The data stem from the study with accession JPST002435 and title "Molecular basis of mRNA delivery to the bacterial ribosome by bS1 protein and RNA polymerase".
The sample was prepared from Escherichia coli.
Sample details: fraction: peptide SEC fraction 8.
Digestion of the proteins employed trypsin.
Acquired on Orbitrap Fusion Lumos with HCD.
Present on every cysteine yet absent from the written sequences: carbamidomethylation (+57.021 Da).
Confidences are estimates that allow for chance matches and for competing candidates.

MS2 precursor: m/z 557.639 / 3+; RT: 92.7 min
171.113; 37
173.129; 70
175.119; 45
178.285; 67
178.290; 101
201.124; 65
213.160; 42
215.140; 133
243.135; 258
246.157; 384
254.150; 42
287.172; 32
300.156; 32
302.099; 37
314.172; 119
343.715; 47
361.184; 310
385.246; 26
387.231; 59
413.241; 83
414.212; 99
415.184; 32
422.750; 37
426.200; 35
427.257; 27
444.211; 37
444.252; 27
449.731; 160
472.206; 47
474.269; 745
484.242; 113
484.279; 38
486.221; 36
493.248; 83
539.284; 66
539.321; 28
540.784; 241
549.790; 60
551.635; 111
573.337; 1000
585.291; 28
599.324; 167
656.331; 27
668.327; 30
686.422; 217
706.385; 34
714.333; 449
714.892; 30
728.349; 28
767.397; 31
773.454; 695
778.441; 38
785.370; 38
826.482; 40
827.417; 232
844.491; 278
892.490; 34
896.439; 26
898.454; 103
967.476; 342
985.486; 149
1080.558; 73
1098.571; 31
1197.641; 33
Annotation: internal-AV 171.113 | internal-SL-CO 173.129 | y1+ 175.119 | internal-SL 201.124 | internal-LV 213.160 | a2+ 215.140 | b2+ 243.135 | y2+ 246.157 | y5++ 287.172 | internal-EAV 300.156 | internal-ADD 302.099 | b3+ 314.172 | y6++ 343.715 | y3+ 361.184 | a4+ 385.246 | y7++ 387.231 | b4+ 413.241 | internal-ADDL 415.184 | y8++ 422.750 | y4+ 474.269 | b5+ 484.279 | parent-H2O+++ 551.635 | y5+ 573.337 | y6+ 686.422 | b7+ 714.333 | y14++ 714.892 | y7+ 773.454 | y8-H2O+ 826.482 | b8+ 827.417 | y8+ 844.491 | b9+ 898.454 | b10-H2O+ 967.476 | b10+ 985.486 | b11-H2O+ 1080.558 | b11+ 1098.571 | b12+ 1197.641
Shortlist: {"IEAVADDLASLVLDAR": "99%"}
Formula: C72H123N19O26
Calculated monoisotopic mass: 1669.8887 Da
Cleavages seen: 13 of 15
Observed mass: 1669.895 Da
Stretches of unproven order: I1-E2